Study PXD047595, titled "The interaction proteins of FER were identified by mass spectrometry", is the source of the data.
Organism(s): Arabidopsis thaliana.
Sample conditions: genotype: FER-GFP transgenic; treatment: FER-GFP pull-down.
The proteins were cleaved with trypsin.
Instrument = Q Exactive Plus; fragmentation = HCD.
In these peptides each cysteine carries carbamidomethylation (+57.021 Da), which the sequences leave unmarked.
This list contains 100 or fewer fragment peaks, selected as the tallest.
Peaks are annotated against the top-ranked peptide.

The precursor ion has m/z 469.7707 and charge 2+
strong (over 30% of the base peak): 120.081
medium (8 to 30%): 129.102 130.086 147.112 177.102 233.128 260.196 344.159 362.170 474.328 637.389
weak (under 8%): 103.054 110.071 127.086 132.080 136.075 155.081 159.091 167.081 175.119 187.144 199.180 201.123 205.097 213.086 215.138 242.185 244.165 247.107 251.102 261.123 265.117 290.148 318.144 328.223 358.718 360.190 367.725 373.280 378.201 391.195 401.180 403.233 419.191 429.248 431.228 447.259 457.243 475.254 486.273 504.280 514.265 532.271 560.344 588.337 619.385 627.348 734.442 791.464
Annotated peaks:
  147.11 y1
  260.20 y2
  373.28 y3
  474.33 y4
  637.39 y5
  734.44 y6
  367.73 y6++
  791.46 y7
  205.10 b2
  129.10 y1-H2O
  130.09 y1-NH3
  242.19 y2-H2O
  619.39 y5-H2O
  358.72 y6-H2O++
  177.10 a2
  127.09 GP-CO internal
  155.08 GP internal
  187.14 TL-CO internal
  215.14 TL internal
  233.13 PY-CO internal
  247.11 YT-H2O internal
  261.12 PY internal
  265.12 YT internal
  318.14 GPY internal
  328.22 TLL internal
  344.16 PYT-H2O internal
  360.19 YTL-H2O internal
  362.17 PYT internal
  378.20 YTL internal
  419.19 GPYT internal
  475.25 PYTL internal
  588.34 PYTLL internal
  120.08 imm F
  136.08 imm Y
Proposed sequence: FGPYTLLK
Conf.: near certain, 99%
Monoisotopic mass: 937.5273 Da; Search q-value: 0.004; Neutral mass: 937.527 Da; Order taken from the database: none